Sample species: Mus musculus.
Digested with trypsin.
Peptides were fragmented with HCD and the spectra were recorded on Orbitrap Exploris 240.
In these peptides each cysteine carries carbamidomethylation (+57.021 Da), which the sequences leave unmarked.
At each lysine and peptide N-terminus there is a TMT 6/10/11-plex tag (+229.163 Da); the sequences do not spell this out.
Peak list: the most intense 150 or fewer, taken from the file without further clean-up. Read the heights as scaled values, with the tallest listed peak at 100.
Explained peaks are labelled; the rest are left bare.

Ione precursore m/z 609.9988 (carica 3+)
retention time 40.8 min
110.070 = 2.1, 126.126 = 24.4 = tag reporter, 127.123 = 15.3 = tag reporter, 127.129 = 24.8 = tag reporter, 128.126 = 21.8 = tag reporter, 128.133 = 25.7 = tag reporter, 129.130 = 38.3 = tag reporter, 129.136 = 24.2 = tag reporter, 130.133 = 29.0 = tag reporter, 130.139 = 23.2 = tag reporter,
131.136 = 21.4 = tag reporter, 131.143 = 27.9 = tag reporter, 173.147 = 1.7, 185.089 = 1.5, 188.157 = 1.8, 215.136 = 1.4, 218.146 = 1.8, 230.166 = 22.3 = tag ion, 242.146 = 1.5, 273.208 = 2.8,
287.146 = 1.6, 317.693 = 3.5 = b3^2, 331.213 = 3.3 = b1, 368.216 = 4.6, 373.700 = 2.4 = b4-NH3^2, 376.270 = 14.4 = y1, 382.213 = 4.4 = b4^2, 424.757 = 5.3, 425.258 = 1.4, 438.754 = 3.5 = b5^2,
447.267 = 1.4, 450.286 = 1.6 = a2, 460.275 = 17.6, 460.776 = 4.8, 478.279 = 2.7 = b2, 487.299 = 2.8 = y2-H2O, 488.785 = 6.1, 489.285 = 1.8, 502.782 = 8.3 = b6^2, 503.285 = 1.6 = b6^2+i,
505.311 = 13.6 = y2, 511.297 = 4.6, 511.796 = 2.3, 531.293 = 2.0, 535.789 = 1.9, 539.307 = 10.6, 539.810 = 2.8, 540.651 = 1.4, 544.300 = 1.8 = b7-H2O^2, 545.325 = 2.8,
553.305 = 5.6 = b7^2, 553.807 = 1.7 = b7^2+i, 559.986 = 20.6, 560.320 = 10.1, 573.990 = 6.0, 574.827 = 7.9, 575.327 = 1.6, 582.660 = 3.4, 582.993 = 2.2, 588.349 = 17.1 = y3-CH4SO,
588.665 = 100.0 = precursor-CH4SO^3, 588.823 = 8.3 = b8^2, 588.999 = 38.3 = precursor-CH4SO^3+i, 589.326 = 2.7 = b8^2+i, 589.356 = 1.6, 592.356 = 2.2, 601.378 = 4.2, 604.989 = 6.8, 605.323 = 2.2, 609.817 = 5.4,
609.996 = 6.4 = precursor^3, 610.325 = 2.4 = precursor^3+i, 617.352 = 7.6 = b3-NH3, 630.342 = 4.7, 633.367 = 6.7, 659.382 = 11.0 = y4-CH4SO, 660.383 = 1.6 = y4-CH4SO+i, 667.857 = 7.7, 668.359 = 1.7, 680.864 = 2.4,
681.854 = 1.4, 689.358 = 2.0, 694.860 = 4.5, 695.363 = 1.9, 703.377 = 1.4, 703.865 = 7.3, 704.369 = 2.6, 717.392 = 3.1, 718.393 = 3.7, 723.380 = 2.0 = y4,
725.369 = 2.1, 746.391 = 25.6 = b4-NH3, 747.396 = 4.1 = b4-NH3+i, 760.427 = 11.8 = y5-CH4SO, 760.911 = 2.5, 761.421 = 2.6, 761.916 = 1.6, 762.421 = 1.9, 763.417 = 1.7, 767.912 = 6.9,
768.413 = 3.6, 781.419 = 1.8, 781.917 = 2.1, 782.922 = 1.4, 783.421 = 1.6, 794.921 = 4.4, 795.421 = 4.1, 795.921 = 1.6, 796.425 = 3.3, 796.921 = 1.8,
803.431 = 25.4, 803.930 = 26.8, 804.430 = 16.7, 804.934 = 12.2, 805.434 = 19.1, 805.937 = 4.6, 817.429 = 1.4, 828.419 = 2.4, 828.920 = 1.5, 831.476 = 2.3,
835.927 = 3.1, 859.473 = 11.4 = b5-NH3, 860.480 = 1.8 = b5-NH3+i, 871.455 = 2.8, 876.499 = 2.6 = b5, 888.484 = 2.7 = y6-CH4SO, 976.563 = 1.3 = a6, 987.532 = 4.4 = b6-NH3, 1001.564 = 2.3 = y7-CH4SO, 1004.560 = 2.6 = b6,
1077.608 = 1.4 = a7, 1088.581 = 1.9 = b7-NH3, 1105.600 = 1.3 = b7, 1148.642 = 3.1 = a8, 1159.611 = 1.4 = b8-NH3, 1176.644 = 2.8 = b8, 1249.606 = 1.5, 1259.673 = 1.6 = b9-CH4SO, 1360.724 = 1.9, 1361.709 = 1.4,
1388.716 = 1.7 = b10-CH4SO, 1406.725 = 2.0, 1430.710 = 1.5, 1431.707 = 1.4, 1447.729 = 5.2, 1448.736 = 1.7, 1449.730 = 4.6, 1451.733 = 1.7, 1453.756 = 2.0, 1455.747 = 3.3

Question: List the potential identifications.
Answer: TFRELQTAM[Oxidation]EK
Confidence in the match: 99%

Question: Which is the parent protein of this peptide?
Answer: MAGUK p55 subfamily member 2 (Mpp2, Q9WV34), residues 528 to 538.

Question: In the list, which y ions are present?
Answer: y1, y2 and y4.